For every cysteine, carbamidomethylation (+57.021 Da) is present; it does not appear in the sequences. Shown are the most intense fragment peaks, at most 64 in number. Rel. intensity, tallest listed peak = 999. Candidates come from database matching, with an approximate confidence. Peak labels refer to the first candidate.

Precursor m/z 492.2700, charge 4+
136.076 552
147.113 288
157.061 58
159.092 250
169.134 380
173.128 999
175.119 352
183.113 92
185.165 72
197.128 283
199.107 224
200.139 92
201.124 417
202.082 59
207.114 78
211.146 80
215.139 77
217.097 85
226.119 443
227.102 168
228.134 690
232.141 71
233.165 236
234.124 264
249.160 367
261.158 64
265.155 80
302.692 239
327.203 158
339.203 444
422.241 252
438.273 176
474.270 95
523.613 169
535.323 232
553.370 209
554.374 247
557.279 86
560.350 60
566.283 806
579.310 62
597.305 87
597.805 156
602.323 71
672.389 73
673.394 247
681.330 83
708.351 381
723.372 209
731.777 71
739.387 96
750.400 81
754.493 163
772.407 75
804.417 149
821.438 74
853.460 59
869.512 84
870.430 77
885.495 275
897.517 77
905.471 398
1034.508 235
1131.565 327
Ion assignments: y1+ +R 175.119 | y4+ +EKK 560.350 | y6+ +ED 804.417 | y7+ +T 905.471 | y8+ +E 1034.508 | y9+ +P 1131.565 | y9++ 566.283 | y13+++ 523.613 | b2+ +SL 201.124 | y9-H2O++ 557.279 | b2-H2O+ 183.113 | a2+ 173.128 | internal-PQL 339.203 | internal-PVPQ 422.241 | internal-VPQL 438.273 | internal-PVPQL 535.323
Putative IDs:
* SLPVPQLVPETEDEKKR with an M+1 precursor, fair
* SLPVPQ(deam)LVPETEDEKKR, speculative
A deamidated peptide is hard to tell from a heavier isotope of the unmodified one.

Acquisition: The biological source of the sample is Homo sapiens. Sample details: strain: OVISE; material: cultured cells; genotype: ARID1A mutant with tet-inducible wild-type ARID1A; treatment: doxycycline (ARID1A induction); dose: 1 µg/ml; time: 96 h; medium: RPMI 1640 with 10% fetal calf serum. Digestion was done with trypsin. Precursor fragmentation: HCD.